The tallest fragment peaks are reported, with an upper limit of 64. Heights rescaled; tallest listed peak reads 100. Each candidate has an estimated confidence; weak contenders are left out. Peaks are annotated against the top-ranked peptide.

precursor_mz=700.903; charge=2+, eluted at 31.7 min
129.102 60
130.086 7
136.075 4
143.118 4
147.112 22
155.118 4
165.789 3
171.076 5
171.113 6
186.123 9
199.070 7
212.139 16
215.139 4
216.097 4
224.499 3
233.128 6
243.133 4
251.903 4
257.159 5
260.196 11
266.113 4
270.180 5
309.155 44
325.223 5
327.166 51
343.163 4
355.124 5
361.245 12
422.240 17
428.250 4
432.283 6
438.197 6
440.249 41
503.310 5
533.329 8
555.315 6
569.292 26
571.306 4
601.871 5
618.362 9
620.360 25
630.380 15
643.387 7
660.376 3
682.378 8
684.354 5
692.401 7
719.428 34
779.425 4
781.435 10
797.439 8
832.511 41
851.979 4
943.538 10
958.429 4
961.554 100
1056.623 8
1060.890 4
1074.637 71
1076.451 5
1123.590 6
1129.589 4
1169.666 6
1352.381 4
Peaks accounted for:
y1-H2O: 129.102
y1-NH3: 130.086
y1: 147.112
a2: 171.076
internal-GK: 186.123
b2: 199.070
internal-TI: 215.139
internal-IE: 243.133
y2: 260.196
b3-H2O: 309.155
b3: 327.166
y3: 361.245
b4-H2O: 422.240
internal-GKIE: 428.250
y4: 432.283
b4: 440.249
y5: 533.329
b5: 569.292
b11^2+: 571.306
y11^2+: 601.871
y6: 620.360
y12^2+: 630.380
b6: 682.378
y7: 719.428
y8: 832.511
y9-H2O: 943.538
y9: 961.554
y10-H2O: 1056.623
y10: 1074.637
b11-H2O: 1123.590
First choice: [Delta:H(2)C(2)]-DGKIEIVSTATIK - 90%
Modified residues: an acetaldehyde adduct on the N-terminus; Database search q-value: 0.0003; Protein: GldJ (gldJ, A5FJM9); Residues: 394-406; Organism: Flavobacterium johnsoniae; Order taken from the database: none

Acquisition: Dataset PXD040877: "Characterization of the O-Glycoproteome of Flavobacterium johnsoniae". The sample was prepared from Flavobacterium johnsoniae UW101. Experimental condition: strain: UW101; extract: SDS-PAGE gel bands, trypsin digest. The proteins were cleaved with trypsin. Recorded on Orbitrap Fusion Lumos.